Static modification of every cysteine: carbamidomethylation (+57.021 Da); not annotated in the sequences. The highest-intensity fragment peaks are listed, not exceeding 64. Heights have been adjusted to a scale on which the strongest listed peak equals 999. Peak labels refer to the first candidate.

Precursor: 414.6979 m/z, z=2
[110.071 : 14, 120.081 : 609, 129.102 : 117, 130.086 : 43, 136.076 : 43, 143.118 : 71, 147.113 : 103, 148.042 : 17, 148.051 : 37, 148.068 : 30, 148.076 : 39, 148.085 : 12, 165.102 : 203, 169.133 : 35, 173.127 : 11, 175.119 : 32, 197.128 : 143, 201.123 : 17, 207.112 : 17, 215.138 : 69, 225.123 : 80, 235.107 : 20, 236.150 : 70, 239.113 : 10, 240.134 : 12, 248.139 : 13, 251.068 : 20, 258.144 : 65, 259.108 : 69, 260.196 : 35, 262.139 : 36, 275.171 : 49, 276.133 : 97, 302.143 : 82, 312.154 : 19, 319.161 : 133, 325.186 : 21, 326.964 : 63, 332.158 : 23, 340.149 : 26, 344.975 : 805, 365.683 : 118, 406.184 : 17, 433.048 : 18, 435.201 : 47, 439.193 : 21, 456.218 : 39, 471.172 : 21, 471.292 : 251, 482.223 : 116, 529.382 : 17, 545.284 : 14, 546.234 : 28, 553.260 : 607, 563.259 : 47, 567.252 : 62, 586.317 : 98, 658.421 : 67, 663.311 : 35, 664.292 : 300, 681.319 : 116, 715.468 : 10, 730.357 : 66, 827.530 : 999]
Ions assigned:
147.113	y1+ +K
262.139	y2+ +D
319.161	y3+ +G
482.223	y4+ +Y
553.260	y5+ +A
681.319	y6+ +Q
276.133	b2+ +FQ
567.252	b5+ +AYG
129.102	y1-H2O+
130.086	y1-NH3+
663.311	y6-H2O+
664.292	y6-NH3+
332.158	y6-H2O++
259.108	b2-NH3+
248.139	a2+
406.184	prec-NH3++
120.081	imm. F
136.076	imm. Y
Peptide candidates:
- FQAYGDK | 0.99
Modified residues: none
Monoisotopic mass: 827.3814 Da
Precursor mass error: -0.1 ppm
Backbone bonds with an ion: 6 of 6
Species: Mus musculus
Precursor neutral mass: 827.381 Da
Peptide ends: one end was not made by the enzyme
Order taken from the database: none

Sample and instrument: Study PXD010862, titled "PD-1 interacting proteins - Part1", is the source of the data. Sample origin: Mus musculus. Sample conditions: material: CD4+ effector T cells; extract: Strep-Tactin affinity purification of PD-1 complexes. The proteins were cleaved with trypsin. Spectra were acquired on Orbitrap Fusion Lumos. Charge deconvolution was applied to those fragments whose charge was readable.